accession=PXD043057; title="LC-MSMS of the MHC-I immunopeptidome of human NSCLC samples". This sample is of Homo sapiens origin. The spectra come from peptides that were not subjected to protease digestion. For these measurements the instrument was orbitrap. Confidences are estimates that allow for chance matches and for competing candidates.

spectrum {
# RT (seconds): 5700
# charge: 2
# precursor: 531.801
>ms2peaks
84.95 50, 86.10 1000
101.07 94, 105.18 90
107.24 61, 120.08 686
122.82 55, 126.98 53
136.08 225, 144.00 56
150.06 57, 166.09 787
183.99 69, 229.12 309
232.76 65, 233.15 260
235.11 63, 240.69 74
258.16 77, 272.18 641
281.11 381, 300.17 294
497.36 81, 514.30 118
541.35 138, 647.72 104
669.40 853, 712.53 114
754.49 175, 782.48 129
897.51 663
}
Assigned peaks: y1 = 166.09; y2 = 281.11; b2 = 258.16; b5 = 541.35; b6 = 669.40; b7 = 782.48; b8 = 897.51; a7 = 754.49; internal LD = 229.12; imm L/I = 86.10; imm Q = 101.07; imm F = 120.08
Shortlist:
  TRLGIQLDF - 0.99
Modified residues: none
Elemental formula: C48H79N13O14
Theoretical neutral mass: 1061.5869 Da
Matched intensity: 68%
Bonds covered: 5 of 8
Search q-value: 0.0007
Protein match: Structural maintenance of chromosomes protein 1A (SMC1A, Q14683)
Protein's organism: Homo sapiens
Order taken from the database: T1-R2, L3-I5